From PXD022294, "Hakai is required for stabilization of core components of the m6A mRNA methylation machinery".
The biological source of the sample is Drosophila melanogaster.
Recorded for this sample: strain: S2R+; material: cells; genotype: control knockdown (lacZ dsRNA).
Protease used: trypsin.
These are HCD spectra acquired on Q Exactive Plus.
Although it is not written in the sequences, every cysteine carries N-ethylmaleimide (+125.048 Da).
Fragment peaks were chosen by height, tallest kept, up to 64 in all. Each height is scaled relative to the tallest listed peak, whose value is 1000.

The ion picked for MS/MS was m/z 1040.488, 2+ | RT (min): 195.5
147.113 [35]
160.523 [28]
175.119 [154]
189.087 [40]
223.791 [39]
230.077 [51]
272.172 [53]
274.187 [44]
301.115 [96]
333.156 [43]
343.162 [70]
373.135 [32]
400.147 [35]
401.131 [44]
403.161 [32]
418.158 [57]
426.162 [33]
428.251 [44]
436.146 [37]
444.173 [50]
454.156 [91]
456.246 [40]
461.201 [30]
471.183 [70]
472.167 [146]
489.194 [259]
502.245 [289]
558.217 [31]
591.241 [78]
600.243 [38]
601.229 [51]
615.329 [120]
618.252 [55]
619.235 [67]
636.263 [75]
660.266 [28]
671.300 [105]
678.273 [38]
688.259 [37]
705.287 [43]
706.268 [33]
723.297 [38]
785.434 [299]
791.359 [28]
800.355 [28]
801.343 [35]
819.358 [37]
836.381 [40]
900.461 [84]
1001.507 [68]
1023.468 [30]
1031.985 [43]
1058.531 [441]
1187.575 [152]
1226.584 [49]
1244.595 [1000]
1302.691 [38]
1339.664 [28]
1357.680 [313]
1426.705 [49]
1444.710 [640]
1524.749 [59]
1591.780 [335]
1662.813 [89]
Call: STDNAFSLGEGTDGLICVR
Estimated confidence: 0.99
Explained intensity: 81%
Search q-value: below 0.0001
From protein: Pyridoxal-dependent decarboxylase domain-containing protein 1 (Dmel\CG1486, Q9VRG8)
Position in protein: 616-634
Precursor neutral mass: 2078.961 Da
Interpreted peaks:
y1: 175.119
b2: 189.087
internal DN: 230.077
y2: 274.187
internal DNA: 301.115
internal NAF: 333.156
b4-H2O: 400.147
b4-NH3: 401.131
b4: 418.158
a5: 461.201
b5-H2O: 471.183
b5-NH3: 472.167
b5: 489.194
y3: 502.245
y4: 615.329
b6-H2O: 618.252
b6-NH3: 619.235
b6: 636.263
b7-H2O: 705.287
b7-NH3: 706.268
b7: 723.297
y6: 785.434
b8-NH3: 819.358
b8: 836.381
y7: 900.461
y8: 1001.507
y9: 1058.531
y10: 1187.575
y11-H2O: 1226.584
y11: 1244.595
y12-H2O: 1339.664
y12: 1357.680
y13-H2O: 1426.705
y13: 1444.710
y14: 1591.780
y15: 1662.813